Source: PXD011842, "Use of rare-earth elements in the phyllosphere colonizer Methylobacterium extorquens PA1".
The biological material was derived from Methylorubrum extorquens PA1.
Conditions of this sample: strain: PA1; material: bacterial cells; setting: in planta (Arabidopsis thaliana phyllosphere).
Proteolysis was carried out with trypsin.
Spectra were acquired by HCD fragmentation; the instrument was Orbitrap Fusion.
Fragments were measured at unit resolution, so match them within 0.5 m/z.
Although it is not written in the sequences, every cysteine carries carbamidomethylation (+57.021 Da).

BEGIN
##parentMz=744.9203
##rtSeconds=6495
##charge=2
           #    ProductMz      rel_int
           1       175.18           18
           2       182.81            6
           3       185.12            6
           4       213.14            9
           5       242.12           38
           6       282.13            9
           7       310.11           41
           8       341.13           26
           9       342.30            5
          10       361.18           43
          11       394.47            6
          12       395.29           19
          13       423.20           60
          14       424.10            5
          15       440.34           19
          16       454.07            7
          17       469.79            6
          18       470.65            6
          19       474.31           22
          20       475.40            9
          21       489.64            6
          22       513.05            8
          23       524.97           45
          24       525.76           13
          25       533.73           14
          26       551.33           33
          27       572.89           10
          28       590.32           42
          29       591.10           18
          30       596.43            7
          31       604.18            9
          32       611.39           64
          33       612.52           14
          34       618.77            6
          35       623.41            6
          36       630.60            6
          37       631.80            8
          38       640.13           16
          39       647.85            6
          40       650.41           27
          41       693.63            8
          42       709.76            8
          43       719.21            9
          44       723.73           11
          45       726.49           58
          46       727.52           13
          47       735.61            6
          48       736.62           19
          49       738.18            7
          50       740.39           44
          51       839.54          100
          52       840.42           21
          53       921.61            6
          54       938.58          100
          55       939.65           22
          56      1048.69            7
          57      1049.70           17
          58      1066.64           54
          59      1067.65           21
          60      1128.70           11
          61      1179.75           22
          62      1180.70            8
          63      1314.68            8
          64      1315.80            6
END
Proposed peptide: [Gln->pyro-Glu]-QVVLQVLDHLWR
Match confidence: near certain
Mods: cyclisation to pyroglutamate on the N-terminus; Monoisotopic mass: 1487.8249 Da; Precursor error: +0.8 ppm; Share of listed intensity explained: 72%; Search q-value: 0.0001
Assignments: y6 at 839.54 | y7 at 938.58 | y4 at 611.39 | b4 at 423.20 | y5 at 726.49 | y8 at 1066.64 | y8-H2O++ at 524.97 | y2 at 361.18 | y9++ at 590.32 | b3 at 310.11 | b5 at 551.33 | b6 at 650.41 | y3 at 474.31 | y7 isotope at 939.65 | y9 at 1179.75 | y6 isotope at 840.42 | y8 isotope at 1067.65 | a4 at 395.29 | y1 at 175.18 | y10++ at 640.13 | y4 isotope at 612.52 | y5 isotope at 727.52 | b10 at 1128.70 | a3 at 282.13 | y3 isotope at 475.40 | y9 isotope at 1180.70 | b11 at 1314.68 | y8-H2O at 1048.69 | b11 isotope at 1315.80 | y7++ at 469.79 | y7-NH3 at 921.61 | a7 at 735.61 | b4 isotope at 424.10